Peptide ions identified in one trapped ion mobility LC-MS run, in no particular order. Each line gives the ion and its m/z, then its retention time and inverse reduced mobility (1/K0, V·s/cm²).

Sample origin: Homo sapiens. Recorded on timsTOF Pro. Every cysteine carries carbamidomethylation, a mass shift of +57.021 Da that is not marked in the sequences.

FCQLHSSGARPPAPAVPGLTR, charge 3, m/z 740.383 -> 1/K0 1.013, RT 46.6 min
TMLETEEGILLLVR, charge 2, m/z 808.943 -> 1/K0 1.060, RT 93.5 min
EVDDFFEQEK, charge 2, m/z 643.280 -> 1/K0 0.912, RT 51.5 min
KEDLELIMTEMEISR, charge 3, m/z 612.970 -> 1/K0 0.885, RT 77.0 min
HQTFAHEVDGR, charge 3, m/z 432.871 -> 1/K0 0.761, RT 16.2 min
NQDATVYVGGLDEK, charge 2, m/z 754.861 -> 1/K0 0.987, RT 45.5 min
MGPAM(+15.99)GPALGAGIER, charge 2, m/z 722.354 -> 1/K0 0.998, RT 46.7 min
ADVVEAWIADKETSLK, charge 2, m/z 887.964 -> 1/K0 1.164, RT 66.5 min
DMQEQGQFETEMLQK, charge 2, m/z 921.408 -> 1/K0 1.110, RT 56.5 min
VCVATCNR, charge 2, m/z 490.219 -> 1/K0 0.819, RT 16.2 min
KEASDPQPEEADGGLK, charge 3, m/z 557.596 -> 1/K0 0.834, RT 24.3 min
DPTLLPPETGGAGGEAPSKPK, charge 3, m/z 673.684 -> 1/K0 0.994, RT 44.3 min
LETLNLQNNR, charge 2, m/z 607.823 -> 1/K0 0.920, RT 39.1 min
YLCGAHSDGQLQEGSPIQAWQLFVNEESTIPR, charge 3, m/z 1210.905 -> 1/K0 1.116, RT 95.7 min
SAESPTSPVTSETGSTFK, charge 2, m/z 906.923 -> 1/K0 1.082, RT 41.7 min
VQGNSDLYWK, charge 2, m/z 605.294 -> 1/K0 0.902, RT 39.8 min
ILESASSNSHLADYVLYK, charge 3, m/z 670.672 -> 1/K0 0.863, RT 59.1 min
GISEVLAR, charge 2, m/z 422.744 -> 1/K0 0.788, RT 38.6 min
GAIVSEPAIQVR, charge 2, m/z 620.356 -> 1/K0 0.915, RT 49.2 min
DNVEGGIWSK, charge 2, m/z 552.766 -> 1/K0 0.858, RT 41.8 min
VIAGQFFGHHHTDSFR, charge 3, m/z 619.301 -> 1/K0 0.887, RT 38.0 min
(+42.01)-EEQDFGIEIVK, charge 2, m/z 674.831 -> 1/K0 0.960, RT 62.4 min
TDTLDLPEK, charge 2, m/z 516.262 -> 1/K0 0.842, RT 39.3 min
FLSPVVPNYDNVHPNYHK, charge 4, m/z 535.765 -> 1/K0 0.812, RT 52.0 min
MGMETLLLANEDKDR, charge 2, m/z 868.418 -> 1/K0 1.172, RT 59.3 min
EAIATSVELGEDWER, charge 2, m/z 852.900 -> 1/K0 1.092, RT 64.6 min
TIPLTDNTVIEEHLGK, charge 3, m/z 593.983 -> 1/K0 0.869, RT 59.4 min
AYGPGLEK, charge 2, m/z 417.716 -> 1/K0 0.775, RT 24.6 min
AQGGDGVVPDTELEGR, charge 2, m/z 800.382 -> 1/K0 1.019, RT 44.0 min
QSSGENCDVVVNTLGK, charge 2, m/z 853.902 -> 1/K0 1.071, RT 43.1 min
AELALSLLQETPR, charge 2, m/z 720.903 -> 1/K0 1.049, RT 74.8 min
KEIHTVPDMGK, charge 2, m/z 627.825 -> 1/K0 0.910, RT 20.2 min
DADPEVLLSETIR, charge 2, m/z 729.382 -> 1/K0 1.002, RT 77.1 min
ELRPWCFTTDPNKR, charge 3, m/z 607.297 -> 1/K0 0.902, RT 46.7 min
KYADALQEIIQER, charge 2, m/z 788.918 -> 1/K0 1.046, RT 61.2 min
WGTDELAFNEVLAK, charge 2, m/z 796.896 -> 1/K0 1.030, RT 77.8 min
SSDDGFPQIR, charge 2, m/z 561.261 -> 1/K0 0.866, RT 41.8 min
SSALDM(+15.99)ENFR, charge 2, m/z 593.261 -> 1/K0 0.900, RT 34.7 min
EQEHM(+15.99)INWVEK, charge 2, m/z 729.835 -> 1/K0 0.981, RT 32.1 min
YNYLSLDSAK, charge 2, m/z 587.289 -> 1/K0 0.921, RT 49.3 min
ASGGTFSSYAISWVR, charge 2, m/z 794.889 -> 1/K0 1.056, RT 72.1 min
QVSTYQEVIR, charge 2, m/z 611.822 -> 1/K0 0.930, RT 38.6 min
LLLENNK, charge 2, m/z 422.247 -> 1/K0 0.790, RT 31.8 min
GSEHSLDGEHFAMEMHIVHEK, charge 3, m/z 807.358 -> 1/K0 1.030, RT 44.7 min
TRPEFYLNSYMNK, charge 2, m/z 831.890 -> 1/K0 1.062, RT 51.3 min
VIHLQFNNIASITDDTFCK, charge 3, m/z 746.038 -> 1/K0 0.919, RT 79.2 min
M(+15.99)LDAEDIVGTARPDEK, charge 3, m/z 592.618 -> 1/K0 0.910, RT 48.6 min
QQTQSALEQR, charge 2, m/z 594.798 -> 1/K0 0.886, RT 17.1 min
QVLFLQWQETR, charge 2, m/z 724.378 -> 1/K0 1.014, RT 73.1 min
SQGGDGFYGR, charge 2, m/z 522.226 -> 1/K0 0.846, RT 23.1 min
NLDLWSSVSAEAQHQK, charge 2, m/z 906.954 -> 1/K0 1.184, RT 42.1 min
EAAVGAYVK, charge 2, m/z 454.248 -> 1/K0 0.817, RT 33.0 min
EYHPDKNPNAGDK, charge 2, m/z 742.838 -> 1/K0 0.980, RT 3.9 min
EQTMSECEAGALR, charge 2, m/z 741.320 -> 1/K0 0.980, RT 33.5 min